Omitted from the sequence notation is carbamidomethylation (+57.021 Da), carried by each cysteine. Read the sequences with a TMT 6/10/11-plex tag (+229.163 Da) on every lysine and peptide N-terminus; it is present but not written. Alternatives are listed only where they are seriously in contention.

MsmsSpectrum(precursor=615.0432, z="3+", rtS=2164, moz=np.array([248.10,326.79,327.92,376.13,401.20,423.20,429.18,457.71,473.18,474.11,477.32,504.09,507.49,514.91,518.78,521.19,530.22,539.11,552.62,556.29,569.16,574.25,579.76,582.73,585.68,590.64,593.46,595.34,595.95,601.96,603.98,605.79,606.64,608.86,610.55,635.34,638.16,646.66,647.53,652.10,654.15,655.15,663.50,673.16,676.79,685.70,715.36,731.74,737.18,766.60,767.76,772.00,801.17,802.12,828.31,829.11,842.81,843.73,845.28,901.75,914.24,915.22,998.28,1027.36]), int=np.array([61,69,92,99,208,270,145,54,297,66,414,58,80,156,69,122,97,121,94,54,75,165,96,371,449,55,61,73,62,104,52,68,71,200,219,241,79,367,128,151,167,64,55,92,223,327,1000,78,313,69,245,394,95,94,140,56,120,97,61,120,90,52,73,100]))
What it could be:
1) KEEPVEVTPK (prob. 99%)
PTMs: only the fixed ones; Formula: C75[13C]12H146N15[15N]3O24; Precursor error: +0.4 ppm; Backbone bonds with an ion: 7 of 9; Source protein: Surfeit locus protein 6 (Surf6, P70279); Protein positions: 172-181; Protein's organism: Mus musculus; Measured neutral mass: 1842.108 Da; Order not shown by the fragments: K1-E3
Fragment matches: 376.13 [y1] | 473.18 [y2] | 574.25 [y3] | 901.75 [y6] | 423.20 [b3 2+] | 521.19 [b5 2+] | 585.68 [b6 2+] | 635.34 [b7 2+] | 685.70 [b8 2+] | 474.11 [y2 13C]

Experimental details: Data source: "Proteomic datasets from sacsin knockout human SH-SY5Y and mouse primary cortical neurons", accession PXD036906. The material is from Mus musculus. Lysates acetone precipitated, reduced, alkylated, trypsin digested, TMT labelled and mixed, high pH reversed-phase fractionated into 24 concatenated fractions; nanoLC C18 on Orbitrap Fusion Lumos in SPS-MS3 mode. The protease used was trypsin. The spectra were recorded with CID fragmentation. Fragment tolerance: 0.5 m/z.